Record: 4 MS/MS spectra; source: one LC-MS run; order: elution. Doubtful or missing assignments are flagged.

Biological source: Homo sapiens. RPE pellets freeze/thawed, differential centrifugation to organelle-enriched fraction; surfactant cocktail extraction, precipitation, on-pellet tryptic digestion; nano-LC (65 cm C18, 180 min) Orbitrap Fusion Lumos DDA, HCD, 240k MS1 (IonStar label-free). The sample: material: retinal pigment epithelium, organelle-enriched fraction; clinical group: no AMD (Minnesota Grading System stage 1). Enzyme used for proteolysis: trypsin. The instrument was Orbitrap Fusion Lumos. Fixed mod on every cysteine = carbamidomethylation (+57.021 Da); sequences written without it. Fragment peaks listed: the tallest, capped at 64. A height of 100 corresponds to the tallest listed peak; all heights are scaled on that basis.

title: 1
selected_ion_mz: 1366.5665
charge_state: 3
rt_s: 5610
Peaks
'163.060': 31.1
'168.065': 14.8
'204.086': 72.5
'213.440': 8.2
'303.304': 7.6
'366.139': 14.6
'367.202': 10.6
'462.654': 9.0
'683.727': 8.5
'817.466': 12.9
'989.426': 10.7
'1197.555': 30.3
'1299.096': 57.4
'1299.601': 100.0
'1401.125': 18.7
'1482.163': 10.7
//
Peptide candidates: no peptide assigned

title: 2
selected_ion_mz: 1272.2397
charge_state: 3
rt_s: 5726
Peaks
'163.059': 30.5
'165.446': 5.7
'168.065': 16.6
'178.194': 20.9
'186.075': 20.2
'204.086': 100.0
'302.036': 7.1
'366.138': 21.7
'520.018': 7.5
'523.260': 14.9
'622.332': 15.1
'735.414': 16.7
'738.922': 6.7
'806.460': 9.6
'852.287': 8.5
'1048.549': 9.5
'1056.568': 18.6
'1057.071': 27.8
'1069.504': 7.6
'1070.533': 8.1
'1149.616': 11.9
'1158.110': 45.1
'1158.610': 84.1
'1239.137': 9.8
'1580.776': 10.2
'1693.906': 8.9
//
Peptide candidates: {"GLSHQVIASTLSLLN[Glycan:HexNAc2Hex8]GSESAK": "fairly confident"}
Chemical formula: C154H260N28O82
Calculated mass: 3813.7036 Da
Protein match: Alpha-N-acetylgalactosaminide alpha-2,6-sialyltransferase 2 (ST6GALNAC2, Q9UJ37)
What each peak is: 523.260 [b(5)]; 622.332 [b(6)]; 735.414 [b(7)]; 806.460 [b(8)]; 168.065 [HexNAc-2H2O oxonium]; 186.075 [HexNAc-H2O oxonium]; 204.086 [HexNAc oxonium]; 366.138 [HexHexNAc oxonium]; 1056.568 [Y0^2]; 1158.110 [Y1^2]; 1057.071 [Y0^2+i]; 1158.610 [Y1^2+i]

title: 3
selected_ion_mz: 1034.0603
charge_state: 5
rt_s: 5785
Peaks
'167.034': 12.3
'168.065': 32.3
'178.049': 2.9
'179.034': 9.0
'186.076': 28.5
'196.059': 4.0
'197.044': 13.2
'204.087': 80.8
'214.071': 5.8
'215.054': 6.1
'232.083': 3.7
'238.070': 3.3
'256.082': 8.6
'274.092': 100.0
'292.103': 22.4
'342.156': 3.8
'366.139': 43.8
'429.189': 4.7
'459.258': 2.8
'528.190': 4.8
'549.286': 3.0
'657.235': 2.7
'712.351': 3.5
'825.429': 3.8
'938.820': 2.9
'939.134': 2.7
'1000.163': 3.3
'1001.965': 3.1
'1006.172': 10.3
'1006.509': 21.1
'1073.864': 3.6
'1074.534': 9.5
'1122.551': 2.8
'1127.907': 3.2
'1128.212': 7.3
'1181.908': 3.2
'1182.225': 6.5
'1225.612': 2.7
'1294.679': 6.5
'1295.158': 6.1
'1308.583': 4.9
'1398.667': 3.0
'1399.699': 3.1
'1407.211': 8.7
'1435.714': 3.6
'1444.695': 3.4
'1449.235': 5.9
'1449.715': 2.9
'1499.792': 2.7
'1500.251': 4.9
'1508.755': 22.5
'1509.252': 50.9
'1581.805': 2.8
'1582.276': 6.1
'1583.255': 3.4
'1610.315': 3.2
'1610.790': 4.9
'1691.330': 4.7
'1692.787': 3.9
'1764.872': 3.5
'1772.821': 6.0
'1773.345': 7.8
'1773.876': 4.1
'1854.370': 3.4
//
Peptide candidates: {"FGHSPLVN[Glycan:HexNAc4Hex5Fuc1NeuAc2]LTGGLSHASDVVLYHQHK isolated at M+2": "fairly confident"}
Chemical formula: C217H339N43O101
Calculated mass: 5163.2713 Da
Protein match: Prolow-density lipoprotein receptor-related protein 1 (LRP1, Q07954)
What each peak is: 549.286 [y(4)]; 712.351 [y(5)]; 825.429 [y(6)]; 1225.612 [y(10)]; 342.156 [b(3)]; 429.189 [b(4)]; 1499.792 [b(15)-18]; 1773.876 [b(18)-17]; 168.065 [HexNAc-2H2O oxonium]; 186.076 [HexNAc-H2O oxonium]; 204.087 [HexNAc oxonium]; 274.092 [NeuAc-H2O oxonium]; 292.103 [NeuAc oxonium]; 366.139 [HexHexNAc oxonium]; 528.190 [Hex2HexNAc oxonium]; 657.235 [HexHexNAcNeuAc oxonium]; 1006.172 [Y1^3]; 1073.864 [Y2^3]; 1122.551 [Y2+Fuc^3]; 1127.907 [Y3^3]; 1181.908 [Y4^3]; 1407.211 [Y0^2]; 1508.755 [Y1^2]; 1581.805 [Y1+Fuc^2]; 1610.315 [Y2^2]; 1691.330 [Y3^2]; 1006.509 [Y1^3+i]; 1509.252 [Y1^2+i]

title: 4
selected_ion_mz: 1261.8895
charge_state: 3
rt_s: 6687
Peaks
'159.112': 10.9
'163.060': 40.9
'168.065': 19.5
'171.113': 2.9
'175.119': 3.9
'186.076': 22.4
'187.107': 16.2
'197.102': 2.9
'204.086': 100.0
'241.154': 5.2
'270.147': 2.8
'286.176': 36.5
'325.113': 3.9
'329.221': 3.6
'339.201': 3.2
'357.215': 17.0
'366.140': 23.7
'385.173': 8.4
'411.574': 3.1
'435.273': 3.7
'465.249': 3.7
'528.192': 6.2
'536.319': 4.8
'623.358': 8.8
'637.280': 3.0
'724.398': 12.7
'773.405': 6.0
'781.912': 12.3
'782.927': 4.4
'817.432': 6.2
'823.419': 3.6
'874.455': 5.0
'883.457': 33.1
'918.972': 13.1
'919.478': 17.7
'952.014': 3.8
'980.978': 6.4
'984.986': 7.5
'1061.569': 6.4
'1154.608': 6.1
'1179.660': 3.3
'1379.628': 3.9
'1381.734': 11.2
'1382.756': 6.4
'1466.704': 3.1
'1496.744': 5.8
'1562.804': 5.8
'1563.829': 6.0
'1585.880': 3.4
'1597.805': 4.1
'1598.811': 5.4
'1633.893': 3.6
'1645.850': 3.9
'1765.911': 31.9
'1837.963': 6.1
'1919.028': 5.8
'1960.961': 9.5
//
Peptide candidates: unknown